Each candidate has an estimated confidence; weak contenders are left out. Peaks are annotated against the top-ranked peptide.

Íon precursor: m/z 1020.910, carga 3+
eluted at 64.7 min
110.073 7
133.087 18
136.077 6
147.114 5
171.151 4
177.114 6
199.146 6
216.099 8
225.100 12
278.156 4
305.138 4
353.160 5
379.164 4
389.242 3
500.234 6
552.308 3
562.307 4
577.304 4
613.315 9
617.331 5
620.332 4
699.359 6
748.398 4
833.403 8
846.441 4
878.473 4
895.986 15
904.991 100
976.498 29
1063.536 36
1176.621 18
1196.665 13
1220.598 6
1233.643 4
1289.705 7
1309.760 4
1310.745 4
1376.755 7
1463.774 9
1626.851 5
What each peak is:
y1	147.114
y3	389.242
y4	552.308
y10	1196.665
y11	1309.760
y15++	904.991
y15-H2O++	895.986
int HSQ	353.160
int HSQF	500.234
imm. H	110.073
imm. Y	136.077
Likeliest peptide: ERRVKEVVKKHSQFIGYPITLYLEK
Confidence: highly likely, 90%
Alternative assignments: none found
Calculated monoisotopic mass: 3059.7284 Da; Explained intensity: 41%; Cleavages seen: 6 of 24; Neutral mass: 3059.708 Da

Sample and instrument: The origin of the sample is Homo sapiens. The technique used to fragment the peptides was HCD.